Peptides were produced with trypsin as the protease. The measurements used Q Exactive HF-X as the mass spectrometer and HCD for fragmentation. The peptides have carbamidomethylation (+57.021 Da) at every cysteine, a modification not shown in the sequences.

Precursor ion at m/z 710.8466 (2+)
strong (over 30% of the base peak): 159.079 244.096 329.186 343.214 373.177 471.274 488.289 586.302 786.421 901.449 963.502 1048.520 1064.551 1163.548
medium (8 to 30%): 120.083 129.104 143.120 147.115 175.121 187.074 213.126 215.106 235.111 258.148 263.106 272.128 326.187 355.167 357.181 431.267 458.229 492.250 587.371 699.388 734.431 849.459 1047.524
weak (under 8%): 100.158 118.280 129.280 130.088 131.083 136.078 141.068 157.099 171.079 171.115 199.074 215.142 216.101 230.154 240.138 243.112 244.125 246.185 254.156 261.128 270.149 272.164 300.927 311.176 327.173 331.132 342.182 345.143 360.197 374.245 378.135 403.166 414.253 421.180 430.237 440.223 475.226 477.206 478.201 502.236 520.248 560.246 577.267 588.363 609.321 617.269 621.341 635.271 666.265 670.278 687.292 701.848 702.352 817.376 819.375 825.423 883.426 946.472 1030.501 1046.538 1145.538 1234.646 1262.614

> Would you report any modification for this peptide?
None to report.

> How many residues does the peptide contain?
Peptide length = 14 residues.

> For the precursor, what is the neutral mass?
By the relation M = (m/z − 1.00728) × 2, M is 1419.679 Da.

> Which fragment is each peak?
120.083 imm(F) | 129.104 int. GV-CO | 131.083 a2 | 141.068 b2-H2O | 157.099 int. GV | 159.079 b2 | 175.121 y1 | 215.106 int. VD | 230.154 a3 | 235.111 int. DF-CO | 240.138 b3-H2O | 258.148 b3 | 263.106 int. DF | 272.128 int. GVD | 326.187 y3-NH3 | 343.214 y3 | 355.167 b4-H2O | 373.177 b4 | 378.135 int. DFD | 414.253 y4 | 471.274 y5 | 477.206 int. VDFD | 492.250 a5 | 502.236 b5-H2O | 520.248 b5 | 586.302 y6 | 617.269 b6-H2O | 635.271 b6 | 699.388 y7 | 701.848 precursor-H2O++ | 702.352 precursor-H2O++ M+1 | 786.421 y8 | 817.376 b8-H2O | 901.449 y9 | 1030.501 y10-H2O | 1048.520 y10 | 1145.538 y11-H2O | 1163.548 y11 | 1262.614 y12

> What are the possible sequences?
TGVDFDSLDGAPAR (almost certain)
Likely interfering peptide: DAGITNDFVGGQVK [z=2] - 147.115 y1 | 187.074 b2 | 244.096 b3 | 246.185 y2 | 357.181 b4 | 374.245 y3 | 431.267 y4 | 458.229 b5 | 488.289 y5 | 734.431 y7 | 849.459 y8 | 963.502 y9 | 1064.551 y10